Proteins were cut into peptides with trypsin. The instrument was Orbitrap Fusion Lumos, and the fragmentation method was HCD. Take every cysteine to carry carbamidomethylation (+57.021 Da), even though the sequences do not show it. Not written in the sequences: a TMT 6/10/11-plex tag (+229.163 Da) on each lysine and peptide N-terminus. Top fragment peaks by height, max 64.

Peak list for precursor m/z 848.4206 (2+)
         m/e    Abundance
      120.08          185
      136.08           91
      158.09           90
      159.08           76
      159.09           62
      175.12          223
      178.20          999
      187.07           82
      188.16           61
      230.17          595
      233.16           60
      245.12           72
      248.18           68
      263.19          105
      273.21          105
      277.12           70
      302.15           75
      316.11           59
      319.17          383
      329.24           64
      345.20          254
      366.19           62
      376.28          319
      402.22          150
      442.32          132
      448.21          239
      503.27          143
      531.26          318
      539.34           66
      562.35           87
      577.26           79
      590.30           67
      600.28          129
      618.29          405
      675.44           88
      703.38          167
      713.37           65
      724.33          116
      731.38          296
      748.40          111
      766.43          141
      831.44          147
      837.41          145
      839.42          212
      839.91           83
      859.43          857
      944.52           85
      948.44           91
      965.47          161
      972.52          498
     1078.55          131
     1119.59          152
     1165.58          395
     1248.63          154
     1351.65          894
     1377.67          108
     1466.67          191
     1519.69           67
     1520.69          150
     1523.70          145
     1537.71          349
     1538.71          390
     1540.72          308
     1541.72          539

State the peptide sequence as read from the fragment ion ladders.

The precursor ion at m/z 848.4206 carries charge 2+, so its neutral mass is 1694.827 Da.

y series, read from the C-terminus, beginning at water plus a proton (19.018):
y1 175.12: +156.10 = R
y3 319.17: +144.05 = a gap (could be G + S, in either order)
y4 448.21: +129.04 = E
y5 577.26: +129.05 = E
y6 724.33: +147.07 = F
y7 837.41: +113.08 = L/I
y8 965.47: +128.06 = Q
y9 1078.55: +113.08 = L/I
y10 1165.58: +87.03 = S
y? 1351.65: +186.07 = a gap (could be W, or A + D, or E + G, in either order)
Gap between the last y ion and the whole peptide (MH+): 344.18 = D with the terminal +229.16

The b ladder begins at 1.007 (a proton) and is read from the N-terminus:
b1 345.20: +344.19 = D with the terminal +229.16
b2 402.22: +57.02 = G
b3 531.26: +129.04 = E
b4 618.29: +87.03 = S
b5 731.38: +113.09 = L/I
b6 859.43: +128.05 = Q
b7 972.52: +113.09 = L/I
b8 1119.59: +147.07 = F
b9 1248.63: +129.04 = E
b10 1377.67: +129.04 = E
From the final b ion to the full peptide (MH+, water subtracted): 300.15 = a gap, not read here

Partial sequence: DGESLQLFEE[144.05 Da]R. Mass does not tell L from I, so L stands for either.

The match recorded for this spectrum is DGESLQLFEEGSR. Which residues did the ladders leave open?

Gap 144.05 -> GS (144.053)
Whole peptide: calculated 1694.831 Da, measured 1694.827.

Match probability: 0.99
Peak annotations: 175.12 y1, 319.17 y3, 448.21 y4, 577.26 y5, 724.33 y6, 837.41 y7, 965.47 y8, 1078.55 y9, 1165.58 y10, 1351.65 y12, 345.20 b1, 402.22 b2, 531.26 b3, 618.29 b4, 731.38 b5, 859.43 b6, 972.52 b7, 1119.59 b8, 1248.63 b9, 1377.67 b10, 158.09 y1-17, 245.12 y2-17, 302.15 y3-17, 948.44 y8-17, 600.28 b4-18, 713.37 b5-18, 503.27 a3, 590.30 a4, 703.38 a5, 831.44 a6, 944.52 a7, 839.42 prec-18^2+, 839.91 prec-17^2+, 159.08 int. GE-28, 187.07 int. GE, 277.12 int. FE, 316.11 int. EEG, 120.08 imm(F), 230.17 intact tag